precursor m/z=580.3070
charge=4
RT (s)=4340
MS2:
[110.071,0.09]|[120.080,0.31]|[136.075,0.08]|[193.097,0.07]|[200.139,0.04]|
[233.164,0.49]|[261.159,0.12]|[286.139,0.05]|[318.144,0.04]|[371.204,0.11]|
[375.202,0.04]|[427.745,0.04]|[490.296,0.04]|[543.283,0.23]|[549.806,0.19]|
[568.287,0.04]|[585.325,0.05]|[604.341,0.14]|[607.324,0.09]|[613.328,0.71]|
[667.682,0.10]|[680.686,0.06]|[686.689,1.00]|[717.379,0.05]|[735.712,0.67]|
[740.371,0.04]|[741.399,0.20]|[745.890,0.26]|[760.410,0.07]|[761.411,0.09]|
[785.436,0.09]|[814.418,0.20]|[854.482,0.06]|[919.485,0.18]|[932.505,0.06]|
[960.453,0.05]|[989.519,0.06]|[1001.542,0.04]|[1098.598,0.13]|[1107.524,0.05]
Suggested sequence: LFGYPLHGTYAPFLHNTITR
ID confidence: firm
Mods: none; Formula: C111H160N28O27; Intensity explained: 86%; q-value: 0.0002; Measured neutral mass: 2317.199 Da; Residues whose order the peaks leave open: P5-L6, T9-Y10, T17-R20
Peak assignments:
490.296,y4
604.341,y5 +N
741.399,y6 +H
371.204,y6²⁺
854.482,y7 +L
427.745,y7²⁺
1001.542,y8 +F
1098.598,y9 +P
549.806,y9²⁺
585.325,y10²⁺ +A
717.379,y12²⁺ +TY
745.890,y13²⁺ +G
814.418,y14²⁺ +H
543.283,y14³⁺
919.485,y16²⁺ +PL
613.328,y16³⁺
667.682,y17³⁺ +Y
686.689,y18³⁺ +G
735.712,y19³⁺ +F
261.159,b2 +LF
233.164,a2
318.144,internal GYP
110.071,Imm-H
120.080,Imm-F
136.075,Imm-Y

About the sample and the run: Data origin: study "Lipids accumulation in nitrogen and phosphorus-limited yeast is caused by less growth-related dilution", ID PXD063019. The study covers Yarrowia lipolytica and Rhodotorula toruloides. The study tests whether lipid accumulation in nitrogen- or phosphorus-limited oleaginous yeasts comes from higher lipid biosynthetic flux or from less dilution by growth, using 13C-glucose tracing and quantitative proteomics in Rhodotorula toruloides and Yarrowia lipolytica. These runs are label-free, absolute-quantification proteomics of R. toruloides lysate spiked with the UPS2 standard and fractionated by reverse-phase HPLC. The sample: strain: IFO0880; material: cells; method: label-free data-dependent acquisition, Orbitrap Fusion Lumos. Cleavage enzyme: trypsin. The spectra were recorded with HCD fragmentation.